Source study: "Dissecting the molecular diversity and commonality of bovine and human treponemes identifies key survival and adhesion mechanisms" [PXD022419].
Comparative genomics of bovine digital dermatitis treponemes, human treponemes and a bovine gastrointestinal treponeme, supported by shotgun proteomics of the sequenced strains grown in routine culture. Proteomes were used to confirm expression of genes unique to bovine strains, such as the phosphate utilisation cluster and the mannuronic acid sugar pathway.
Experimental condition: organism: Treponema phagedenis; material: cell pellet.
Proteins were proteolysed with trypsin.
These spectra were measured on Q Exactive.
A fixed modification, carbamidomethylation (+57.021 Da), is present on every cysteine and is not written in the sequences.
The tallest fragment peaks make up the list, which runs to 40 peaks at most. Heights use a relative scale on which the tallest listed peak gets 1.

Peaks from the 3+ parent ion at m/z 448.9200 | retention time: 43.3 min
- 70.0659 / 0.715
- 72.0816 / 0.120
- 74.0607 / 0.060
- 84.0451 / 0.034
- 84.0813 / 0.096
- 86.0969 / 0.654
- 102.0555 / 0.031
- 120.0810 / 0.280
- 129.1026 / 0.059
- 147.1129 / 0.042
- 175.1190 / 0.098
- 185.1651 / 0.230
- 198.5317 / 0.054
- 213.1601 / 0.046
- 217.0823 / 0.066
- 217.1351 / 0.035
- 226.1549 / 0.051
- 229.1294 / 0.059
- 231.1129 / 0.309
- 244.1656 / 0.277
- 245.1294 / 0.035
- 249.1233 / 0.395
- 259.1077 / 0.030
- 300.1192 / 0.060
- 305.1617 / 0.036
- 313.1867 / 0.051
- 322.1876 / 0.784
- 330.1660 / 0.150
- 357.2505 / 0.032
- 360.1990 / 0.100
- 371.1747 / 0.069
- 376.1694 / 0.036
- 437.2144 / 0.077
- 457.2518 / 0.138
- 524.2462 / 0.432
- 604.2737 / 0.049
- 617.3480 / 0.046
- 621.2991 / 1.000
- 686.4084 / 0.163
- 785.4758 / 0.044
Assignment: KPFMILGTPGGAR [90%]
Calculated mass: 1343.7384 Da
Mass error: -0.2 ppm
Explained intensity: 33%
Bonds covered: 5 of 12
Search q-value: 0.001
Order taken from the database: K1-P2, F3-I5, L6-T8, G10-A12
Matched peaks: [(70.0659, "imm P"), (86.0969, "imm L/I"), (120.0810, "imm F"), (457.2518, "y5"), (360.1990, "y4"), (175.1190, "y1"), (84.0813, "imm K-NH3"), (74.0607, "imm T"), (229.1294, "y5++"), (226.1549, "b2"), (617.3480, "b5"), (376.1694, "PFM internal")]